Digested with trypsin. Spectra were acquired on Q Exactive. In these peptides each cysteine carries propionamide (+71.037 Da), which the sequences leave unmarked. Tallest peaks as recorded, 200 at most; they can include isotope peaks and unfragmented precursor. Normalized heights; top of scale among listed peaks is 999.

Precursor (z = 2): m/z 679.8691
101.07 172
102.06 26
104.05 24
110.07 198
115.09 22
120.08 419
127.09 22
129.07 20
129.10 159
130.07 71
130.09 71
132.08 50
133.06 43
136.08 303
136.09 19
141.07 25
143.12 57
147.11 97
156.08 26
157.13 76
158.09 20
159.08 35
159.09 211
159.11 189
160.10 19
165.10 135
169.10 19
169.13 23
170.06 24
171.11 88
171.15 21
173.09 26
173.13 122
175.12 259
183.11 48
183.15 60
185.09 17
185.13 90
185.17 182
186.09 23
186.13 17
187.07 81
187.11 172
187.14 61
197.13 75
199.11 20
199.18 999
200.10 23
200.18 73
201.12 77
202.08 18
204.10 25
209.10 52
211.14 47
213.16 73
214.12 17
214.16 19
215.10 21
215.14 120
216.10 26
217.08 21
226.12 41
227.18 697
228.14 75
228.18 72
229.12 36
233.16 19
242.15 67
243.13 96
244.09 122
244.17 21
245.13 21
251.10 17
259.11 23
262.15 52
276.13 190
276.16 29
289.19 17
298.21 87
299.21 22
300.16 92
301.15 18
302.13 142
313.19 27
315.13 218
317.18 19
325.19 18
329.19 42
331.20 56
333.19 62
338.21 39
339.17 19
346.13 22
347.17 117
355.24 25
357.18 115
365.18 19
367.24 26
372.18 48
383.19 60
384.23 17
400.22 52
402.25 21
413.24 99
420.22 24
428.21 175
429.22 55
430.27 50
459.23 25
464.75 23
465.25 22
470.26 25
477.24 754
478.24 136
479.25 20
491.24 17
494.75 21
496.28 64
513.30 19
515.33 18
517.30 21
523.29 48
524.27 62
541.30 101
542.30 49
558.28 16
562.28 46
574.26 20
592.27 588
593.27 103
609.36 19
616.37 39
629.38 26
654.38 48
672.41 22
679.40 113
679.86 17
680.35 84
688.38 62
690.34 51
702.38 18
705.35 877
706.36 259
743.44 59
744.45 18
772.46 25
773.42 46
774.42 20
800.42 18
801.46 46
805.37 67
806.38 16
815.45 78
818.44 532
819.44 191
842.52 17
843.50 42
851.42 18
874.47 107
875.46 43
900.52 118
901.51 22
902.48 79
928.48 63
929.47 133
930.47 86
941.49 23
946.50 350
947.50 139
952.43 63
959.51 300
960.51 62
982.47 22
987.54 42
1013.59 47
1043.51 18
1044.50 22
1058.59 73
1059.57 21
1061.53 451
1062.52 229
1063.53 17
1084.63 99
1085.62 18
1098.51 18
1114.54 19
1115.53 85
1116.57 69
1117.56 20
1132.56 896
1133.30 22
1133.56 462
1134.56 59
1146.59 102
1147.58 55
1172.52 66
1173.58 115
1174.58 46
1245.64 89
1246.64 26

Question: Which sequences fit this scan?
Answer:
#1 LLADQLLDGSASR [high]

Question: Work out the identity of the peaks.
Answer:
Imm-Q 101.07
int SA-H2O 141.07
int LA-CO 157.13
y1-NH3 158.09
int SA 159.08
y1 175.12
int LA 185.13
int AD 187.07
a2 199.18
a2 M+1 200.18
int LD-CO 201.12
int QL-CO 214.16
int GSA 216.10
b2 227.18
b2 M+1 228.18
int LD 229.12
int QL 242.15
y2-NH3 245.13
y2 262.15
b3 298.21
int LAD 300.16
int ADQ 315.13
y3 333.19
int QLL 355.24
int DQL 357.18
b4 413.24
y4 420.22
int LADQ 428.21
int LADQ M+1 429.22
y9-H2O++ 464.75
y9-H2O++ M+1 465.25
int DQLL 470.26
y5 477.24
y5 M+1 478.24
y5 M+2 479.25
a5 513.30
b5-H2O 523.29
b5-NH3 524.27
b5 541.30
y6-H2O 574.26
y6 592.27
y6 M+1 593.27
b6 654.38
y7 705.35
y7 M+1 706.36
y8 818.44
y8 M+1 819.44
y9-H2O 928.48
y9-NH3 929.47
y9-NH3 M+1 930.47
y9 946.50
y9 M+1 947.50
y10-H2O 1043.51
y10-NH3 1044.50
y10 1061.53
y10 M+1 1062.52
y10 M+2 1063.53
y11-H2O 1114.54
y11-NH3 1115.53
y11 1132.56
y11 M+1 1133.56
y11 M+2 1134.56
y12 1245.64
y12 M+1 1246.64
Likely co-fragmented peptide: FQALGAGVVIDAAK, charge 2, m/z 680.39; its peaks: y1 147.11, b2 276.13, y3 289.19, b3 347.17, y6 616.37, y8 772.46, y9 843.50, y10 900.52